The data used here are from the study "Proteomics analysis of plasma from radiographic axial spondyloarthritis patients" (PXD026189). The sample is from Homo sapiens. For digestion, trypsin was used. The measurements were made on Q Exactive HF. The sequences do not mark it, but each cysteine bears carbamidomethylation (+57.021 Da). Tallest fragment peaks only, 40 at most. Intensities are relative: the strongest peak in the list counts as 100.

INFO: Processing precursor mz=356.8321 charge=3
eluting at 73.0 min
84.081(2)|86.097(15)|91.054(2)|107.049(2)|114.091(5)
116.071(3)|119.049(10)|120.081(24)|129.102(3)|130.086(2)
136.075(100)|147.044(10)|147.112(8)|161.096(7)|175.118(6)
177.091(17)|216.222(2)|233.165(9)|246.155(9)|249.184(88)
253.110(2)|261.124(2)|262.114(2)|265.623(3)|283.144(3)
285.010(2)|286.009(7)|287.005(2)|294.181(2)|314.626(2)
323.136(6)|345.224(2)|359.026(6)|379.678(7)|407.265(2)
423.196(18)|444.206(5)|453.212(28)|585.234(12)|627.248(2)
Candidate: YFIDFVAR with a calcium ion in place of two protons (+37.947 Da) (unlocalised)
How sure: strong, 90%
Organism: Homo sapiens; Precursor neutral mass: 1067.474 Da
Identified fragments:
m/z 86.097: L/I immonium
m/z 120.081: F immonium
m/z 136.075: Y immonium
m/z 175.118: y1+
m/z 246.155: y2+
m/z 283.144: a2+
m/z 314.626: y5-NH3++
m/z 323.136: y5++
m/z 345.224: y3+
m/z 379.678: y6++
m/z 444.206: y7-H2O++
m/z 453.212: y7++
m/z 627.248: y5-H2O+